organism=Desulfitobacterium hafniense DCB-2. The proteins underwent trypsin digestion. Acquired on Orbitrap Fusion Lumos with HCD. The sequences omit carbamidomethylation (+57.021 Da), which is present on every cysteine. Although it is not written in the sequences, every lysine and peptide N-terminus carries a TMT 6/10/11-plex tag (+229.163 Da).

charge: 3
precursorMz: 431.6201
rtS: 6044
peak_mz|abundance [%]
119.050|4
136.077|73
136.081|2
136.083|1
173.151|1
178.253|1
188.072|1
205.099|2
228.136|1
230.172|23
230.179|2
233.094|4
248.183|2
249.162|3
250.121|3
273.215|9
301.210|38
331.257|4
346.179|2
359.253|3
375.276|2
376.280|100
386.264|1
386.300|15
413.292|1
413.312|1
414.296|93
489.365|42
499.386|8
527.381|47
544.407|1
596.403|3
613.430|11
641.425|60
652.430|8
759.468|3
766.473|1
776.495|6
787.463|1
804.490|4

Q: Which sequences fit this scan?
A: {"ALLNYLK": 0.99}

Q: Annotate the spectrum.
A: 376.28 [y1 +K], 489.37 [y2 +L], 652.43 [y3 +Y], 766.47 [y4 +N], 301.21 [b1 +A], 414.30 [b2 +L], 527.38 [b3 +L], 641.43 [b4 +N], 804.49 [b5 +Y], 359.25 [y1-17], 787.46 [b5-17], 273.22 [a1], 386.30 [a2], 499.39 [a3], 613.43 [a4], 776.50 [a5], 228.14 [internal LN], 136.08 [Imm-Y], 230.17 [whole tag]